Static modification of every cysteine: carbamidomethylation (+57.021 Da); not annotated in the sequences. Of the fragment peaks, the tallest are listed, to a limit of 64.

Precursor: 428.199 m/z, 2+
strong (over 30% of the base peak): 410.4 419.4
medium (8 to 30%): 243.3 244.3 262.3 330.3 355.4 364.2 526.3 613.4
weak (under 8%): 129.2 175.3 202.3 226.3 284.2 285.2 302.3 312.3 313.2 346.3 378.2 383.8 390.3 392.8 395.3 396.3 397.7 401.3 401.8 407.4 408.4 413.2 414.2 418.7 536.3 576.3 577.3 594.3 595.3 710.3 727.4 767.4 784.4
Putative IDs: {"AGNSTYSR": "99%"}
Calculated mass: 854.3882 Da | Matched intensity: 72% | Protein's organism: Prymnesium parvum | Precursor neutral mass: 854.383 Da | Residues the ladder does not order: T5-Y6
Identified fragments: p-H2O²⁺ 419.4, y4 526.3, y2-H2O 244.3, y5 613.4, y6²⁺ 364.2, y6-H2O²⁺ 355.4, b4 330.3, y2 262.3, b3 243.3, b6-NH3 577.3, y6 727.4, y1 175.3, b5-H2O 413.2, y7-H2O²⁺ 383.8, y3-H2O 407.4, b3-NH3 226.3, b4-H2O 312.3, b2 129.2, y7²⁺ 392.8, y7 784.4

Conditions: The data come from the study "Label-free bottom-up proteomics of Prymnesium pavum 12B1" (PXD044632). Source species: Prymnesium parvum. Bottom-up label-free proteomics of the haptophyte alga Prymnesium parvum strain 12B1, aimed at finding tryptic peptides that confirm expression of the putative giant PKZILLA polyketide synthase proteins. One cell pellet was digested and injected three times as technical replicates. The protein sample was treated with trypsin for digestion. The mass spectrometer used was Orbitrap Fusion, with CID as the fragmentation method. MS2 resolution: low (0.5 m/z tolerance).